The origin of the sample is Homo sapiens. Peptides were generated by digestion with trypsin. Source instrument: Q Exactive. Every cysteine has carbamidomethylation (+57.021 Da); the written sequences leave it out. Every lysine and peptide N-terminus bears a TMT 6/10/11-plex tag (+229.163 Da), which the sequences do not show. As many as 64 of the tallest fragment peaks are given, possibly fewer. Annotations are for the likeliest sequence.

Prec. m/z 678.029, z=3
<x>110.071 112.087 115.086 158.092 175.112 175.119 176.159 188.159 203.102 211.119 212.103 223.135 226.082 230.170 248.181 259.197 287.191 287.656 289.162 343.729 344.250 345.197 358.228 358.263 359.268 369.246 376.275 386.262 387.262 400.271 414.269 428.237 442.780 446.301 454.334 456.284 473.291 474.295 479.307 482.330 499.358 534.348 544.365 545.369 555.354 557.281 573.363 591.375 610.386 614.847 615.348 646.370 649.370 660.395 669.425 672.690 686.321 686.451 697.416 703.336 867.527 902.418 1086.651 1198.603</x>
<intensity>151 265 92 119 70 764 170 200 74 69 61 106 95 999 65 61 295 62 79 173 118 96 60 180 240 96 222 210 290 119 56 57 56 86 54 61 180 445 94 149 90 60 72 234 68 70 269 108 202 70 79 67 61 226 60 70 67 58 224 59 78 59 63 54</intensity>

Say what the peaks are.
175.119: y1 | 223.135: y3 2+ | 287.656: y4 2+ | 499.358: b2 | 414.269: b5 2+ | 442.780: b6 2+ | 614.847: b9 2+ | 158.092: y1-NH3 | 428.237: y3-NH3 | 557.281: y4-NH3 | 686.321: y5-NH3 | 482.330: b2-NH3 | 610.386: b3-NH3 | 697.416: b4-NH3 | 867.527: b6-NH3 | 112.087: imm(R-NH3) | 230.170: tag ion | 615.348: b9 2+ isotope

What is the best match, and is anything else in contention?
1. RLQSIGTENTEENRR: 0.99

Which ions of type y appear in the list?
y1, y3 and y4.

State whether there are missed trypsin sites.
Yes; the enzyme missed 2, after R1 and R14.

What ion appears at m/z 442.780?
mz=442.780; ion=b6 2+; description=the first 6 residues (RLQSIG), charge 2+

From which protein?
Fructose-bisphosphate aldolase A (ALDOA, P04075), residues 43 to 57.